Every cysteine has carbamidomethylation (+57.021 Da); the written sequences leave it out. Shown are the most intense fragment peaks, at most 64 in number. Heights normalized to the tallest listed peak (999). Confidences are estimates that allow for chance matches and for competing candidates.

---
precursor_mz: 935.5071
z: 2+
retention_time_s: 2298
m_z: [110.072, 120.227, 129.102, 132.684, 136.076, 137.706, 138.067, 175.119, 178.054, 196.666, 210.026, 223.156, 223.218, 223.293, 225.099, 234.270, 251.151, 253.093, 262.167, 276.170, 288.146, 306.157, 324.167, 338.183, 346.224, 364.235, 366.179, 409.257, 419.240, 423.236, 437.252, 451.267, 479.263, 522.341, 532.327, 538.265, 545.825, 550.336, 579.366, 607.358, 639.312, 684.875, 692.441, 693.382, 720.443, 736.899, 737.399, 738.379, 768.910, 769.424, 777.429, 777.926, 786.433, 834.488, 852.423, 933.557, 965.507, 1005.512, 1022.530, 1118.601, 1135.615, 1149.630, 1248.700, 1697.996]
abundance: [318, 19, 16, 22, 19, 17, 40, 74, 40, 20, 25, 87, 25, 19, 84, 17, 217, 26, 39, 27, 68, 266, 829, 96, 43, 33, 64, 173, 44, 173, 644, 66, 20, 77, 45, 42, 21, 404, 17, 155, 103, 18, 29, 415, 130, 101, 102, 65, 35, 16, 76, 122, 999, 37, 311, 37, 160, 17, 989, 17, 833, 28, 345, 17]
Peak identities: 175.119 y1 | 276.170 y2 | 423.236 y3 | 538.265 y4 | 639.312 y5 | 738.379 y6 | 852.423 y7 | 965.507 y8 | 1022.530 y9 | 1135.615 y10 | 1248.700 y11 | 693.382 y12(2+) | 736.899 y13(2+) | 786.433 y14(2+) | 1005.512 y9-NH3 | 684.875 y12-NH3(2+) | 777.429 y14-H2O(2+) | 777.926 y14-NH3(2+) | 607.358 b11-H2O(2+) | 223.156 internal HL-CO | 225.099 internal SH | 251.151 internal HL | 306.157 internal VSH-H2O | 324.167 internal VSH | 338.183 internal SHL | 364.235 internal HLL | 437.252 internal VSHL | 451.267 internal SHLL | 110.072 immonium H | 737.399 y13(2+) isotope
Top hit: (ac)-QKVSHLLGINVTDFTR
Reliability: 90%
Modified residues: acetylation on the N-terminus; Elemental formula: C83H136N24O25; Calculated mass: 1869.0108 Da; Backbone bonds with an ion: 14 of 15; Taxon: Homo sapiens

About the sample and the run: The origin of the sample is Homo sapiens. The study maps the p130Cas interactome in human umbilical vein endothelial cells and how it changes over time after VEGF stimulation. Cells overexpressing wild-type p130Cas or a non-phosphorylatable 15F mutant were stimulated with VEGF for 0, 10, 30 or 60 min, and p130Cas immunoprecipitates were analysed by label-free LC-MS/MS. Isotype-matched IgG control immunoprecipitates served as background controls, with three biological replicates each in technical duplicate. Sample details: strain: HUVEC; material: endothelial cell lysate immunoprecipitate; treatment: VEGF; time: 10 min; extract: control IP (mouse IgG); method: nanoLC-MS/MS Q Exactive, label-free DDA. Fragmentation used: HCD.